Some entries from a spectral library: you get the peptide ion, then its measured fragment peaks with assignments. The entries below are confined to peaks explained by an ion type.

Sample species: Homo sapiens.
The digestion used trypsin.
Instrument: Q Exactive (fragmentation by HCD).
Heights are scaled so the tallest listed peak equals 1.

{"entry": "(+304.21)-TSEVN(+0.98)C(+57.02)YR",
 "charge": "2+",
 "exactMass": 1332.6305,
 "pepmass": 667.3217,
 "productMz": [498.212, 613.239, 175.119, 622.336, 136.076, 296.106, 321.155, 836.431, 481.186, 712.308, 158.092, 596.212, 338.182, 721.405, 406.262, 276.065, 112.087, 594.341, 595.229, 493.294, 324.101, 305.214, 928.382, 248.070, 996.462, 693.409, 695.282, 217.082, 378.267, 604.324, 480.202, 375.132],
 "I": [1.00, 0.23, 0.22, 0.13, 0.11, 0.09, 0.09, 0.08, 0.08, 0.08, 0.06, 0.06, 0.06, 0.05, 0.04, 0.04, 0.03, 0.03, 0.03, 0.03, 0.03, 0.02, 0.02, 0.02, 0.02, 0.02, 0.02, 0.02, 0.01, 0.01, 0.01, 0.01],
 "label": ["y3", "y4", "y1", "b3", "imm(Y)", "int C(+57.02)Y-CO", "y2-NH3", "b5", "y3-NH3", "y5", "y1-NH3", "y4-NH3", "y2", "b4", "b1", "int N(+0.98)C(+57.02)", "imm(R-NH3)", "a3", "y4-H2O", "b2", "int C(+57.02)Y", "intact tag", "y7", "int N(+0.98)C(+57.02)-CO", "b6", "a4", "y5-NH3", "int SE", "a1", "b3-H2O", "y3-H2O", "int VN(+0.98)C(+57.02)"]}
Certainty: 0.99

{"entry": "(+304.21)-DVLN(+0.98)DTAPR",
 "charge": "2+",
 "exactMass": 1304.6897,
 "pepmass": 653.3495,
 "productMz": [444.256, 175.119, 255.145, 559.283, 886.463, 158.092, 305.214, 272.172, 420.242, 862.447, 112.087, 519.309, 747.421, 343.209, 632.393],
 "I": [1.00, 0.92, 0.43, 0.42, 0.31, 0.26, 0.24, 0.23, 0.20, 0.17, 0.17, 0.14, 0.11, 0.09, 0.08],
 "label": ["y4", "y1", "y2-NH3", "y5", "y8", "y1-NH3", "intact tag", "y2", "b1", "b5", "imm(R-NH3)", "b2", "b4", "y3", "b3"]}
Certainty: 0.99

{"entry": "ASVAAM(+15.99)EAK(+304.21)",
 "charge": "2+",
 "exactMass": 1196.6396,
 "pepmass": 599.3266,
 "productMz": [451.320, 522.357, 651.400, 240.134, 258.145, 734.438, 805.474, 329.182, 305.214, 277.085, 633.390, 798.436, 219.080, 348.122, 311.171, 159.077, 171.113, 143.082, 876.515, 290.116, 382.209, 869.471, 301.187, 242.150, 187.108, 249.090, 115.087, 400.219, 159.113, 141.066, 143.118, 259.075, 419.160],
 "I": [1.00, 0.95, 0.74, 0.71, 0.43, 0.40, 0.31, 0.20, 0.18, 0.18, 0.18, 0.17, 0.17, 0.16, 0.16, 0.15, 0.12, 0.12, 0.10, 0.10, 0.10, 0.08, 0.08, 0.07, 0.07, 0.06, 0.06, 0.06, 0.06, 0.06, 0.06, 0.05, 0.05],
 "label": ["y1", "y2", "y3", "b3-H2O", "b3", "y4-CH4SO", "y5-CH4SO", "b4", "intact tag", "int M(+15.99)E", "y3-H2O", "y4", "int AM(+15.99)", "int AM(+15.99)E", "b4-H2O", "b2", "int VA", "int AA", "y6-CH4SO", "int AAM(+15.99)", "b5-H2O", "y5", "a4", "int VAA", "int SV", "int M(+15.99)E-CO", "int AA-CO", "b5", "int SV-CO", "b2-H2O", "int VA-CO", "int M(+15.99)E-H2O", "int AAM(+15.99)E"]}
Certainty: 0.99